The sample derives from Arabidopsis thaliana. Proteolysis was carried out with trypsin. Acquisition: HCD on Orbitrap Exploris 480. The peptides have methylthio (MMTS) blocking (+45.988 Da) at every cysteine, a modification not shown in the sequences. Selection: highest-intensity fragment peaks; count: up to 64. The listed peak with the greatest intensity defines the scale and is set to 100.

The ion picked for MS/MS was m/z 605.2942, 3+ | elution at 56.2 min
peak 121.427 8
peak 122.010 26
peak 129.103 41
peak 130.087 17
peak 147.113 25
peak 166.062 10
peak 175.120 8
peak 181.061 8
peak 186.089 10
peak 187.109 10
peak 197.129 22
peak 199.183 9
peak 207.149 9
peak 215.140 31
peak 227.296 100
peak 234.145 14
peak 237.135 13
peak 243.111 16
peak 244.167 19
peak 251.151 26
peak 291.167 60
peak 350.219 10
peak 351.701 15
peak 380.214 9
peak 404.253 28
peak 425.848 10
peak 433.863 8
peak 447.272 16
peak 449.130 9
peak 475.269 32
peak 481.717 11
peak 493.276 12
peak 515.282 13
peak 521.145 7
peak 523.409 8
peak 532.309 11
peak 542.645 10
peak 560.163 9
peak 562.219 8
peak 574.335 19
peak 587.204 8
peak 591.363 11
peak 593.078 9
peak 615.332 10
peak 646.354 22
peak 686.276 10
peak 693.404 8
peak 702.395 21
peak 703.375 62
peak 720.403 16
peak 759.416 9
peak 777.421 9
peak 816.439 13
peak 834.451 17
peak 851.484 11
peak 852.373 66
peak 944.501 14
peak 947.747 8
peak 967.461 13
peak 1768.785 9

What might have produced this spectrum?
- EILHVQGGQCGNQIGSK (0.99)

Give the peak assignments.
y_1-H2O 129.103, y_1-NH3 130.087, y_1 147.113, QG internal 186.089, a_2 215.140, y_2 234.145, HV internal 237.135, NQ internal 243.111, LH internal 251.151, y_3 291.167, LHV internal 350.219, b_6-H2O^2+ 351.701, b_7-H2O^2+ 380.214, y_4 404.253, QCGN internal 449.130, b_4-H2O 475.269, y_9-H2O^2+ 481.717, b_4 493.276, y_5-NH3 515.282, y_5 532.309, b_5-H2O 574.335, y_6 646.354, b_6-H2O 702.395, y_7 703.375, b_6 720.403, b_7-H2O 759.416, b_7 777.421, b_8-H2O 816.439, b_8 834.451, y_8 852.373, b_9-H2O 944.501

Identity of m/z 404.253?
The ion at m/z 404.253 is y_4, corresponding to the last 4 residues (IGSK), charge 1+.